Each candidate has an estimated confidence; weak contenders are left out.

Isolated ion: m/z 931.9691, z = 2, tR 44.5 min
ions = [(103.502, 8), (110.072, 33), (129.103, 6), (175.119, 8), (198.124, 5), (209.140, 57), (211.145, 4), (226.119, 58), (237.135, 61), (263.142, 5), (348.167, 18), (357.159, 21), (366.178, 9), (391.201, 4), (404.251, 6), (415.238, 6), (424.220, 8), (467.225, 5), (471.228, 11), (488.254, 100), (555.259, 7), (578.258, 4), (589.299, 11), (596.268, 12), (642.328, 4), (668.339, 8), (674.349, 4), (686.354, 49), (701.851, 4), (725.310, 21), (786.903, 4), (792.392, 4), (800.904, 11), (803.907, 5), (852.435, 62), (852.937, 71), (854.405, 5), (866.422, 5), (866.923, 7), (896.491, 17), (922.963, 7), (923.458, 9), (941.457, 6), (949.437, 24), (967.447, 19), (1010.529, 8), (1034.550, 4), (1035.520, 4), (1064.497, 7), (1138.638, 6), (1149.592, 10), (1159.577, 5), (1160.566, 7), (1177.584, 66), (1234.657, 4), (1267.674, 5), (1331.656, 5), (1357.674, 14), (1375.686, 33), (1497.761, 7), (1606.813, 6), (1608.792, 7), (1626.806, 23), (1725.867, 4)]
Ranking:
1. HVETEEKNPLPTPQML (confidence 99%)
Modified residues: none
Chemical formula: C81H131N21O27S
Calculated mass: 1861.9244 Da
Mass error: -0.4 ppm
Matched intensity: 79%
Backbone bonds with an ion: 15 of 15
Precursor neutral mass: 1861.924 Da
Residues whose order the peaks leave open: none
Assigned peaks: 110.072 [imm(H)], 198.124 [PQ-CO internal], 209.140 [a2], 211.145 [PL internal], 226.119 [PQ internal], 237.135 [b2], 263.142 [y2], 348.167 [b3-H2O], 357.159 [PQM internal], 366.178 [b3], 391.201 [y3], 424.220 [PTPQ internal], 467.225 [b4], 471.228 [y4-NH3], 488.254 [y4], 555.259 [PTPQM internal], 578.258 [b5-H2O], 589.299 [y5], 596.268 [b5], 668.339 [y6-H2O], 686.354 [y6], 725.310 [b6], 792.392 [b14-NH3++], 800.904 [b14++], 866.422 [b15++], 866.923 [b15++ 13C], 896.491 [y8], 922.963 [precursor-H2O++], 923.458 [precursor-NH3++], 949.437 [b8-H2O], 967.447 [b8], 1010.529 [y9], 1064.497 [b9], 1138.638 [y10], 1149.592 [a10], 1159.577 [b10-H2O], 1160.566 [b10-NH3], 1177.584 [b10], 1267.674 [y11], 1357.674 [b12-H2O], 1375.686 [b12], 1497.761 [y13], 1608.792 [y14-H2O], 1626.806 [y14], 1725.867 [y15]

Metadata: Sample from Actinia fragacea. Sample details: extract: SDT buffer protein extract, trypsin digest. The proteins underwent trypsin digestion. Instrument: Q Exactive HF; fragmentation: HCD.